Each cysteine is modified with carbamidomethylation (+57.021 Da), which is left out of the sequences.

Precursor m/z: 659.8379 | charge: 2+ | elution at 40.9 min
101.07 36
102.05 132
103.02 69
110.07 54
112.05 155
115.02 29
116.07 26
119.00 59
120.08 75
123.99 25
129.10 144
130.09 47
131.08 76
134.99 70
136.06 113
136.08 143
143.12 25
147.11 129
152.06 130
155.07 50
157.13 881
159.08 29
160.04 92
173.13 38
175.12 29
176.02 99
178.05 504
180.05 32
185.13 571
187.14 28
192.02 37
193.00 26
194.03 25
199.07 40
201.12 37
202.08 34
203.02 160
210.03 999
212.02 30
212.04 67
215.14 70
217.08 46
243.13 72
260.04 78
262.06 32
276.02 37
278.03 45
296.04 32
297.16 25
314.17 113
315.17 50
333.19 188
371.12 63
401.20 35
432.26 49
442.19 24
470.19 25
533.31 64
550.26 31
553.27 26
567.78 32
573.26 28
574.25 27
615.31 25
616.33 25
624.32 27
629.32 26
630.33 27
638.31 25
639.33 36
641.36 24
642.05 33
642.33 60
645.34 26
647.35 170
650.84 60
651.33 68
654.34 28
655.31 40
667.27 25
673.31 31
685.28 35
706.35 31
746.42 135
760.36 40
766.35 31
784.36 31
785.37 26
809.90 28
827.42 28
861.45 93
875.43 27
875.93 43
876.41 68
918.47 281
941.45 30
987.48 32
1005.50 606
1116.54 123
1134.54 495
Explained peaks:
147.11: y1
333.19: y2
432.26: y3
533.31: y4
647.35: y5
746.42: y6
861.45: y7
918.47: y8
1005.50: y9
1134.54: y10
567.78: y10^2+
624.32: y11^2+
185.13: b2
314.17: b3
401.20: b4
129.10: y1-H2O
130.09: y1-NH3
630.33: y5-NH3
1116.54: y10-H2O
615.31: y11-H2O^2+
157.13: a2
650.84: parent-H2O^2+
173.13: internal-TV-CO
199.07: internal-ES-H2O
201.12: internal-TV
215.14: internal-LE-CO
217.08: internal-ES
243.13: internal-LE
297.16: internal-VNT-H2O
315.17: internal-VNT
102.05: imm(E)
Peptide candidates:
1) ALESGDVNTVWK	0.99
Elemental formula: C58H91N15O20
Calculated monoisotopic mass: 1317.6565 Da
Intensity explained: 51%
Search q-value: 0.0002
Protein match: Ras GTPase-activating-like protein IQGAP1 (IQGAP1, P46940)
Position in protein: 466-477
Neutral mass: 1317.661 Da
Residues the ladder does not order: none

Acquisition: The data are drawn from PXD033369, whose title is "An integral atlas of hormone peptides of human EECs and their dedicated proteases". The analysed material came from Homo sapiens. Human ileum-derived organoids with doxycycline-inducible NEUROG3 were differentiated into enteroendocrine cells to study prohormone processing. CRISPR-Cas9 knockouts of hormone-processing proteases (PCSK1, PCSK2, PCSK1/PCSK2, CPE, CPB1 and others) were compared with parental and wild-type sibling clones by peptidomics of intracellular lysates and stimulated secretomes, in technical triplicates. The proteins had been digested by trypsin. MS used: Orbitrap Exploris 480.